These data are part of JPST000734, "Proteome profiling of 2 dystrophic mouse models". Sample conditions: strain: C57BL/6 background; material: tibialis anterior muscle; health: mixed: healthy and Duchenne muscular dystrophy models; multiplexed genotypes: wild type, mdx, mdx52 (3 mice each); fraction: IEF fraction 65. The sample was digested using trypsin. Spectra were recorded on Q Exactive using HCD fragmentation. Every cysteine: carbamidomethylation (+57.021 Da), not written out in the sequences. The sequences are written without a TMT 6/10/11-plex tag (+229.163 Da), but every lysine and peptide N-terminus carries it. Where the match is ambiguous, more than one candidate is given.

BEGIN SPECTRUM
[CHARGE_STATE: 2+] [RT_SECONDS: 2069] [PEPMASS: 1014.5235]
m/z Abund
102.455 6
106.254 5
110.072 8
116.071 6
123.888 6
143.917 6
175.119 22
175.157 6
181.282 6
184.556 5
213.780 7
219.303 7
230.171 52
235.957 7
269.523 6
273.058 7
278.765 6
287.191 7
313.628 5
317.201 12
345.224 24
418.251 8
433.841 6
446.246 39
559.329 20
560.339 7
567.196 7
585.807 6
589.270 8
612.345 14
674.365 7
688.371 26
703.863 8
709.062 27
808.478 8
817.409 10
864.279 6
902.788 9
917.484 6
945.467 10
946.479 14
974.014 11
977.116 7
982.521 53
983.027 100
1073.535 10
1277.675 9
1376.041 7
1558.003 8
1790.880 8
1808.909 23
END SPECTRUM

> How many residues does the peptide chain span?
Number of residues: 15.

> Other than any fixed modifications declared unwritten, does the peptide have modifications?
Yes, oxidation on M8.

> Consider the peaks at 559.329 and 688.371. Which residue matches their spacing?
The step is 129.042; glutamate (E) has residue mass 129.043 and matches it.

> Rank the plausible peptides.
SELEEQQM[Oxidation]HLNVGLR (secure, 99%)

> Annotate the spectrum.
175.12 (y1); 345.22 (y3); 808.48 (y7); 317.20 (b1); 446.25 (b2); 559.33 (b3); 688.37 (b4); 817.41 (b5); 945.47 (b6); 1073.54 (b7); 418.25 (a2); 982.52 (parent-64(2+)); 110.07 (H immonium); 230.17 (tag ion); 983.03 (parent-64(2+)+i)

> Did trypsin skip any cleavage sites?
None.

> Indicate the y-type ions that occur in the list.
y1, y3 and y7.